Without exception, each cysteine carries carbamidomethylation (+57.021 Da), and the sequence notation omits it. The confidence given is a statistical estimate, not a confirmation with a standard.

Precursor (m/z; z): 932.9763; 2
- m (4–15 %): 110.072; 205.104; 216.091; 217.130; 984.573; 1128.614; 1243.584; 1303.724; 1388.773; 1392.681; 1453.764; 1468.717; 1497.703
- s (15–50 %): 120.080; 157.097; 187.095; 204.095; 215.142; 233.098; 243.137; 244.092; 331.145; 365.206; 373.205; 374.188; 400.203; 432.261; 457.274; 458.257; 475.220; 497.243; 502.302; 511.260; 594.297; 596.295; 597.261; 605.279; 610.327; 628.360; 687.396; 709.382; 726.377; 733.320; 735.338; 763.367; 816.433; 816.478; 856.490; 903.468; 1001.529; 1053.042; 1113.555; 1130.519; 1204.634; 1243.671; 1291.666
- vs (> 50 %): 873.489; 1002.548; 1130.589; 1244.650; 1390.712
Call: TMLEFLEQGEAALSVAR
How sure: probable
Chemical formula: C81H133N21O27S | Calculated monoisotopic mass: 1863.9400 Da | Error: -1.1 ppm | Bond coverage: 8 of 16 | Neutral mass: 1863.938 Da
Annotated peaks: y4 432.261 | y8 816.478 | y9 873.489 | y10 1001.529 | y11 1130.589 | y12 1243.671 | y13 1390.712 | b2 233.098 | b4 475.220 | y11-NH3 1113.555 | a2 205.104 | F immonium 120.080

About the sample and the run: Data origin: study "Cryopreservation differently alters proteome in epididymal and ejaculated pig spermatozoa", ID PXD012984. Sample organism: Sus scrofa domesticus. Recorded for this sample: material: spermatozoa. The enzyme used for digestion was trypsin. Acquisition instrument: TripleTOF 5600.